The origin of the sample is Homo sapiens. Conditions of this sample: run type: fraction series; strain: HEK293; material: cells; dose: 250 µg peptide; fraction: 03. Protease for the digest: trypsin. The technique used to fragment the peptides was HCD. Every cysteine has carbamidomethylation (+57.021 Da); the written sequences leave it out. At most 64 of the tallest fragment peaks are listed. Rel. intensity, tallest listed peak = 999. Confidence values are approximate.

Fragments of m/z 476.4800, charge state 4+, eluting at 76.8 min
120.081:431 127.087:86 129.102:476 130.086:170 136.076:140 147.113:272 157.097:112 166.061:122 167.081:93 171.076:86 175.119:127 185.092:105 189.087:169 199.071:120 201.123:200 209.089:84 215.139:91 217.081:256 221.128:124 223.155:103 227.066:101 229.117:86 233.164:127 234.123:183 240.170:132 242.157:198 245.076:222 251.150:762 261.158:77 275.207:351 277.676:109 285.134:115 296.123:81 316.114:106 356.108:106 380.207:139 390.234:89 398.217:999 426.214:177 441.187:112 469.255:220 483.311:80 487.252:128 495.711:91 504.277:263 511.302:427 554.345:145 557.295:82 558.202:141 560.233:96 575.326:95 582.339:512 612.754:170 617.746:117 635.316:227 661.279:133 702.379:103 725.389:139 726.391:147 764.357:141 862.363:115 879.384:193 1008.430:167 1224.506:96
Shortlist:
#1 LHFLAPSEEDEMNDKK (strong)
Modified residues: none; Error: +4.2 ppm; From protein: Prolyl 3-hydroxylase OGFOD1 (OGFOD1, Q8N543); Residues: 365-380; Order taken from the database: L1-H2, S7-E8
Peaks accounted for: [(120.081, "imm F"), (129.102, "y1-H2O+"), (130.086, "y1-NH3+"), (147.113, "y1+"), (157.097, "int. PS-CO"), (167.081, "int. PS-H2O"), (185.092, "int. PS"), (189.087, "int. SE-CO"), (199.071, "int. SE-H2O"), (217.081, "int. SE"), (223.155, "a2+"), (227.066, "int. ED-H2O"), (233.164, "int. FL-CO"), (245.076, "int. ED"), (251.150, "b2+"), (261.158, "int. FL"), (275.207, "y2+"), (285.134, "int. HF"), (380.207, "b3-H2O+"), (390.234, "y3+"), (398.217, "b3+"), (441.187, "y11+++"), (469.255, "int. HFLA"), (487.252, "y4-NH3+"), (495.711, "y8-H2O++"), (504.277, "y4+"), (511.302, "b4+"), (554.345, "a5+"), (558.202, "int. PSEED"), (560.233, "y9-H2O++"), (582.339, "b5+"), (612.754, "y10++"), (635.316, "y5+"), (661.279, "y11++"), (764.357, "y6+"), (862.363, "y7-NH3+"), (879.384, "y7+"), (1008.430, "y8+"), (1224.506, "y10+")]